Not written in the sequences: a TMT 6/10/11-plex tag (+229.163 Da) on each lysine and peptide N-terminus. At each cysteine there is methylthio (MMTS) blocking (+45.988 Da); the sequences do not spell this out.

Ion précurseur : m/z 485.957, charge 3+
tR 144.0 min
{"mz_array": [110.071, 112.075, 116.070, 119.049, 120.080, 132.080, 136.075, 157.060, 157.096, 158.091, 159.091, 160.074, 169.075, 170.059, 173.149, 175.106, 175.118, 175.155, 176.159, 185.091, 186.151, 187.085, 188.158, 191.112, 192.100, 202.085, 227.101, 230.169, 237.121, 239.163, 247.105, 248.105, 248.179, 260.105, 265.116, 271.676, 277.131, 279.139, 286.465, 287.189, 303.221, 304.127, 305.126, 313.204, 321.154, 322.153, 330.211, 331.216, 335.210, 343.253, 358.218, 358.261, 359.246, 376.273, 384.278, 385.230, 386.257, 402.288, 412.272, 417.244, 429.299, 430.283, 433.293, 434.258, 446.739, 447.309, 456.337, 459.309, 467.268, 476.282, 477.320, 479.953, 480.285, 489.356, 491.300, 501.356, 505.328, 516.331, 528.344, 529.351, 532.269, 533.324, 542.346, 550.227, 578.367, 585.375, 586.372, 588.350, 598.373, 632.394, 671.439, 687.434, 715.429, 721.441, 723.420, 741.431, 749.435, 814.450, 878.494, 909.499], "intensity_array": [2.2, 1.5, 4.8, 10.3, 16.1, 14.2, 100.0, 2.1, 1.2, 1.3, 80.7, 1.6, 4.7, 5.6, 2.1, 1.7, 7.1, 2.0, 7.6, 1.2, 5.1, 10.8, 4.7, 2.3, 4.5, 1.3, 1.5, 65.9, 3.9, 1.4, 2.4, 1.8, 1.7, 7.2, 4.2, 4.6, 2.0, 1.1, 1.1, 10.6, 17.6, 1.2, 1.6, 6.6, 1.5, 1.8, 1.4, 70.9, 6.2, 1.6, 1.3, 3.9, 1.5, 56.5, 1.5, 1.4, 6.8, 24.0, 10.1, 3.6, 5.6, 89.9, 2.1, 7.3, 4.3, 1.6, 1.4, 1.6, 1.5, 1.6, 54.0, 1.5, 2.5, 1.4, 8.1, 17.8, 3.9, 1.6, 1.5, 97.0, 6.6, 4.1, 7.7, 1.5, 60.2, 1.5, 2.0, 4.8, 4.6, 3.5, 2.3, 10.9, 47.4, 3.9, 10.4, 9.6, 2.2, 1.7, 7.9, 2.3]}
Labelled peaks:
m/z 376.273: y1 +K
m/z 477.320: y2 +T
m/z 239.163: y2^2
m/z 578.367: y3 +T
m/z 741.431: y4 +Y
m/z 331.216: b1 +T
m/z 430.283: b2 +V
m/z 529.351: b3 +V
m/z 715.429: b4 +W
m/z 878.494: b5 +Y
m/z 358.261: y1-18
m/z 359.246: y1-17
m/z 459.309: y2-18
m/z 723.420: y4-18
m/z 909.499: y5-18
m/z 412.272: b2-18
m/z 303.221: a1
m/z 402.288: a2
m/z 501.356: a3
m/z 687.434: a4
m/z 479.953: parent-18^3
m/z 480.285: parent-17^3
m/z 237.121: internal-YT-28
m/z 247.105: internal-YT-18
m/z 265.116: internal-YT
m/z 136.075: immonium Y
m/z 159.091: immonium W
m/z 230.169: tag ion
ID: TVVWYTTK
Match confidence: 0.99
Modified residues: only the fixed ones
Elemental formula: C64[13C]8H112N12[15N]2O17
Bond coverage: 7 of 7
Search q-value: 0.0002
Measured neutral mass: 1454.849 Da

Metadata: Organisms in this study: Mus musculus and Rattus norvegicus. Digestion was done with trypsin. For these measurements the instrument was Q Exactive HF.